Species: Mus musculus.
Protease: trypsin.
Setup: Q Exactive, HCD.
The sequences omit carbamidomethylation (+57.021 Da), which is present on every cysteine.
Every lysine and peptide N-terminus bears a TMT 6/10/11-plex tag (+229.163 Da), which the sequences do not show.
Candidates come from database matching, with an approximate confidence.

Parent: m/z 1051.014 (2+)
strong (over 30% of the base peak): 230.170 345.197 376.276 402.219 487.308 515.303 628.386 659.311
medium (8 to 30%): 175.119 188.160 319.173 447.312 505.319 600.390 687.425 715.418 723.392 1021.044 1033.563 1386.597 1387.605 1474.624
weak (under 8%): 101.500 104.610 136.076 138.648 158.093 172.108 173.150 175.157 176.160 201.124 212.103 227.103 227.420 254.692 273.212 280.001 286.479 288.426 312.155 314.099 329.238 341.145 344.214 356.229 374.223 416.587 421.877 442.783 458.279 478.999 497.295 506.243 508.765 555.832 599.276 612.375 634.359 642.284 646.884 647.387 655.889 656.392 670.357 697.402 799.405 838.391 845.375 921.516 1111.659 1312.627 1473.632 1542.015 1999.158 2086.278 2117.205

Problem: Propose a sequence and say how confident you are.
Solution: DGLLSPGSWNGEPGGEGSR, 99%

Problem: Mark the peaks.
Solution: 230.170 (tag ion); 487.308 (a3); 659.311 (y7); 515.303 (b3); 402.219 (b2); 345.197 (b1); 628.386 (b4); 715.418 (b5); 175.119 (y1); 319.173 (y3); 687.425 (a5); 1386.597 (y14); 600.390 (a4); 158.093 (y1-NH3); 642.284 (y7-NH3); 1473.632 (y15); 845.375 (y9); 374.223 (a2); 697.402 (b5-H2O); 341.145 (internal GEPG); 201.124 (internal LS); 497.295 (b3-H2O); 227.103 (internal EP); 212.103 (internal PGG)

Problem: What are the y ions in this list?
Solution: y1, y3, y7, y9, y14 and y15.

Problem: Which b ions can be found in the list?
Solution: b1, b2, b3, b4 and b5.

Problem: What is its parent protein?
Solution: Junctophilin-2 (Jph2, Q9ET78), residues 497 to 515.